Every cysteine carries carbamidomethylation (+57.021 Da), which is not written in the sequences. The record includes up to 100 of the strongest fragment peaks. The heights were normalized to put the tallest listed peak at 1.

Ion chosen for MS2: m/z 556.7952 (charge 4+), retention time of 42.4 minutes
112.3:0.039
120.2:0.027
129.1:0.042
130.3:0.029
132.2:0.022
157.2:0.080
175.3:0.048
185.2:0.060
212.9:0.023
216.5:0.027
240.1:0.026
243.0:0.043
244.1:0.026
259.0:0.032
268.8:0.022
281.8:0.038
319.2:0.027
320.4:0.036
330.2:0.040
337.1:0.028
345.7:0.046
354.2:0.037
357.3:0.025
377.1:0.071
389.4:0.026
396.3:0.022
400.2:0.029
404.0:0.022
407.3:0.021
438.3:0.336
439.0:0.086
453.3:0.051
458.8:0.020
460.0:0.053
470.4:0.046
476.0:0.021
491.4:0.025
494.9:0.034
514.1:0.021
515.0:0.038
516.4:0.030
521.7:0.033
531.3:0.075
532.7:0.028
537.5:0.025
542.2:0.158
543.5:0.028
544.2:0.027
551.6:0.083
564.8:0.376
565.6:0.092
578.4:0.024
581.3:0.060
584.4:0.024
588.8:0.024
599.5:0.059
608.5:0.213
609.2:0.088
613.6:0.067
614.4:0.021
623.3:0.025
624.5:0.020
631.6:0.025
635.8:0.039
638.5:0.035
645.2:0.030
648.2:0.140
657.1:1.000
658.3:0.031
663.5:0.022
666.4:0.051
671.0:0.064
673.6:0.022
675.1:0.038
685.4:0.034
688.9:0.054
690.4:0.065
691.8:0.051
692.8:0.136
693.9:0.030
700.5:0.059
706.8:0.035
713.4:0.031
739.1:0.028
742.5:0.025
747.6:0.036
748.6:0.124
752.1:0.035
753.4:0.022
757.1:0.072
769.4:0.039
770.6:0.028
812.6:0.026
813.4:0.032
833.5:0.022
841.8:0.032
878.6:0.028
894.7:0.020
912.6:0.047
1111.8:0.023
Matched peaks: 157.2 is y1-H2O or y2-H2O++, 243.0 is b2, 438.3 is y11+++, 470.4 is b4, 564.8 is y9++, 608.5 is y10++, 648.2 is y11-H2O++ or y11-NH3++, 657.1 is y11++, 690.4 is y5, 692.8 is y12++, 912.6 is b8
Proposed peptides:
  NQKVIEEAPSPLLDEETRR 98%
PTMs: none
Elemental formula: C94H158N28O34
Precursor mass error: +1.0 ppm
Matched intensity: 42%
Neutral mass: 2223.152 Da

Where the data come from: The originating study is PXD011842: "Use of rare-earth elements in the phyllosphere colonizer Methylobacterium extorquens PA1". Sample origin: Methylorubrum extorquens PA1. Experimental condition: strain: PA1; material: bacterial cells. The digesting enzyme was trypsin. Acquisition: HCD on Orbitrap Fusion. Fragment m/z values are accurate only to about 0.5.